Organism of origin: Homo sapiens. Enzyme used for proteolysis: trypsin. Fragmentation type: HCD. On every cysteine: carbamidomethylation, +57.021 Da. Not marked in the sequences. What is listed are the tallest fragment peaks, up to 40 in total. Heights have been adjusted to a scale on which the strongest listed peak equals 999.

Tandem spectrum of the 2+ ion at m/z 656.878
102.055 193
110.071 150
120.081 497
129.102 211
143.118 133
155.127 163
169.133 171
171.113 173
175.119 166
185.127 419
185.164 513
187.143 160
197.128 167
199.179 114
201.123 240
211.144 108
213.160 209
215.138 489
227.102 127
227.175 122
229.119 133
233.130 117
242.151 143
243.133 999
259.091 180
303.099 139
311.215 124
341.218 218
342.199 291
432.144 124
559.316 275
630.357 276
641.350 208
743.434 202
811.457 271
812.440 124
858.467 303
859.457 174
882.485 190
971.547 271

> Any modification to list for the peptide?
None.

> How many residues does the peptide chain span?
Its length is 12 residues.

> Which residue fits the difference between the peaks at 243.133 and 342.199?
Gap 99.066: valine (V), residue mass 99.068.

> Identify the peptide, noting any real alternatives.
LEVLDLAGNQLK, 99%

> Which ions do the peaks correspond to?
102.055	imm. E
129.102	y1-H2O
215.138	a2
242.151	int. LAG
243.133	b2
342.199	b3
559.316	y5
630.357	y6
743.434	y7
811.457	b8
858.467	y8
971.547	y9